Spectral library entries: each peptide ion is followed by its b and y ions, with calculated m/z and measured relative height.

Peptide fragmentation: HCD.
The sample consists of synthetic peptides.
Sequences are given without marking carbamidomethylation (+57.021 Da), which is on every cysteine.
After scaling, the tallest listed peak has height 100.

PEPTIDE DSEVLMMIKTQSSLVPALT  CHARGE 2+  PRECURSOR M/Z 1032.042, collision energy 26
mz 233.150 | rel_int 8 | label y2+
mz 304.187 | rel_int 2 | label y3+
mz 332.109 | rel_int 2 | label b3+
mz 401.239 | rel_int 100 | label y4+
mz 431.177 | rel_int 4 | label b4+
mz 500.308 | rel_int 8 | label y5+
mz 544.261 | rel_int 3 | label b5+
mz 675.302 | rel_int 6 | label b6+
mz 725.849 | rel_int 3 | label b13++
mz 782.391 | rel_int 5 | label b14++
mz 806.342 | rel_int 8 | label b7+
mz 831.926 | rel_int 6 | label b15++
mz 880.452 | rel_int 3 | label b16++
mz 915.971 | rel_int 3 | label b17++
mz 919.426 | rel_int 7 | label b8+
mz 972.513 | rel_int 2 | label b18++
mz 1144.657 | rel_int 2 | label y11+
mz 1148.569 | rel_int 2 | label b10+
mz 1276.628 | rel_int 2 | label b11+
mz 1388.782 | rel_int 2 | label y13+
mz 1662.844 | rel_int 6 | label b15+

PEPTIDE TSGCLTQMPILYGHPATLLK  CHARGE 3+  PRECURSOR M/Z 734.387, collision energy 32
mz 147.113 | rel_int 24 | label y1+
mz 187.144 | rel_int 4 | label y3++
mz 189.087 | rel_int 29 | label b2+
mz 260.197 | rel_int 13 | label y2+
mz 373.281 | rel_int 6 | label y3+
mz 406.139 | rel_int 23 | label b4+
mz 474.329 | rel_int 7 | label y4+
mz 500.285 | rel_int 5 | label y9++
mz 519.223 | rel_int 8 | label b5+
mz 545.366 | rel_int 4 | label y5+
mz 556.827 | rel_int 18 | label y10++
mz 613.369 | rel_int 6 | label y11++
mz 620.271 | rel_int 4 | label b6+
mz 642.419 | rel_int 70 | label y6+
mz 661.895 | rel_int 79 | label y12++
mz 727.415 | rel_int 31 | label y13++
mz 748.329 | rel_int 5 | label b7+
mz 779.477 | rel_int 16 | label y7+
mz 791.445 | rel_int 9 | label y14++
mz 836.499 | rel_int 49 | label y8+
mz 841.969 | rel_int 17 | label y15++
mz 879.370 | rel_int 10 | label b8+
mz 898.511 | rel_int 7 | label y16++
mz 999.562 | rel_int 55 | label y9+
mz 1007.037 | rel_int 4 | label y18++
mz 1112.646 | rel_int 43 | label y10+
mz 1225.730 | rel_int 10 | label y11+
mz 1322.783 | rel_int 100 | label y12+
mz 1453.824 | rel_int 13 | label y13+
mz 1682.930 | rel_int 3 | label y15+

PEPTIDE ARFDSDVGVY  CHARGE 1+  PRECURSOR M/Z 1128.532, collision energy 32
mz 182.081 | rel_int 1 | label y1+
mz 228.146 | rel_int 8 | label b2+
mz 338.171 | rel_int 1 | label y3+
mz 375.214 | rel_int 3 | label b3+
mz 490.241 | rel_int 52 | label b4+
mz 577.273 | rel_int 5 | label b5+
mz 692.300 | rel_int 100 | label b6+
mz 791.368 | rel_int 6 | label b7+
mz 848.390 | rel_int 9 | label b8+
mz 947.458 | rel_int 12 | label b9+
mz 1057.495 | rel_int 1 | label y9+